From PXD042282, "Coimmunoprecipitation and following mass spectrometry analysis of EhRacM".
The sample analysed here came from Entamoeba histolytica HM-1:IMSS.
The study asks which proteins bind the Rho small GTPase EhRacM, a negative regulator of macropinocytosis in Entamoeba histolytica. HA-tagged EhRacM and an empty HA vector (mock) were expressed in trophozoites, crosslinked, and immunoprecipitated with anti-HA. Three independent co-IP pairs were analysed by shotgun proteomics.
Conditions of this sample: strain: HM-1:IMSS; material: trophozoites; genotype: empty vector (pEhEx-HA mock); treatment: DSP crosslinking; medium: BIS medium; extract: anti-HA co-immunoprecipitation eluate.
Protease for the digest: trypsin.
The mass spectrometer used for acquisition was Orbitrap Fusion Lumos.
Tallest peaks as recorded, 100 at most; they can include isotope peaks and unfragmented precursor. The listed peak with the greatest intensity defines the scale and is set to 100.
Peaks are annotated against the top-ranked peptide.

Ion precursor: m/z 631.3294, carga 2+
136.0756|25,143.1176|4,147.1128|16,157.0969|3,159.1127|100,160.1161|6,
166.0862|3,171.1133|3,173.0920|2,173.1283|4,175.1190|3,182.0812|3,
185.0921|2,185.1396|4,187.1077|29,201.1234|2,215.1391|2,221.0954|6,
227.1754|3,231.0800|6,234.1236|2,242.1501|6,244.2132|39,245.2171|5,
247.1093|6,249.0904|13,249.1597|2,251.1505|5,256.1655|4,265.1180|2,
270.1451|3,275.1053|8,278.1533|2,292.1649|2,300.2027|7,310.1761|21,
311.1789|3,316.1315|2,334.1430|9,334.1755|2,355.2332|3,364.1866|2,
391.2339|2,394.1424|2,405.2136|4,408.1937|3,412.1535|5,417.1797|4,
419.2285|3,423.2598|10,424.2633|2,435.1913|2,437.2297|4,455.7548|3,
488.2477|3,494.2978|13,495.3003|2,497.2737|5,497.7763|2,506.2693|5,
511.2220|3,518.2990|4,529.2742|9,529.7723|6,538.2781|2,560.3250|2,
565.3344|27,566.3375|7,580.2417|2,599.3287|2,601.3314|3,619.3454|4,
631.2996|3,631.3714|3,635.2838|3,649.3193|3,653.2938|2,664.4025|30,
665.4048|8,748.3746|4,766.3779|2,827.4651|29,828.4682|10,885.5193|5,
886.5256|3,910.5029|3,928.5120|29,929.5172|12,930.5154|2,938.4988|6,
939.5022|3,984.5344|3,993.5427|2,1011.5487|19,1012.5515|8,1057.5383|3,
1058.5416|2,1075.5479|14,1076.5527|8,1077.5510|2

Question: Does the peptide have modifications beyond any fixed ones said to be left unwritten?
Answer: Yes, the peptide bears oxidation on M3.

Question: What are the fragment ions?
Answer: 147.1128 y1 +K, 310.1761 y2 +Y, 423.2598 y3 +L, 494.2978 y4 +A, 565.3344 y5 +A, 664.4025 y6 +V, 827.4651 y7 +Y, 928.5120 y8 +T, 1075.5479 y9 +M[+15.9949], 538.2781 y9++, 187.1077 b2 +SV, 334.1430 b3 +M[+15.9949], 435.1913 b4 +T, 292.1649 y2-H2O, 910.5029 y8-H2O, 455.7548 y8-H2O++, 1011.5487 y9-CH4SO, 1057.5383 y9-H2O, 529.2742 y9-H2O++, 270.1451 b3-CH4SO, 316.1315 b3-H2O, 417.1797 b4-H2O, 580.2417 b5-H2O, 159.1127 a2, 599.3287 parent-CH4SO++, 143.1176 internal VA-CO, 171.1133 internal VA, 221.0954 internal M[+15.9949]T-CO, 231.0800 internal M[+15.9949]T-H2O, 242.1501 internal VAA, 247.1093 internal VM[+15.9949], 249.0904 internal M[+15.9949]T, 256.1655 internal AAL, 265.1180 internal TY, 334.1755 internal YVA, 355.2332 internal VAAL, 364.1866 internal TYV, 394.1424 internal M[+15.9949]TY-H2O, 405.2136 internal YVAA, 412.1535 internal M[+15.9949]TY, 419.2285 internal AALY, 511.2220 internal VM[+15.9949]TY, 136.0756 imm. Y, 160.1161 a2 M+1, 311.1789 y2 M+1, 424.2633 y3 M+1, 495.3003 y4 M+1, 529.7723 y9-H2O++ M+1, 566.3375 y5 M+1, 665.4048 y6 M+1, 828.4682 y7 M+1, 929.5172 y8 M+1, 930.5154 y8 M+2, 1012.5515 y9-CH4SO M+1, 1058.5416 y9-H2O M+1, 1076.5527 y9 M+1, 1077.5510 y9 M+2

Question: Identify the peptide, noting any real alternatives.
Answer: SVM[+15.9949]TYVAALYK
P(correct): 99%
Next best: none

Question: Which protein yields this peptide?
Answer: Calponin homology domain protein, putative (EHI_199000, C4LWU6), residues 216 to 226 (shared; other genes: 1).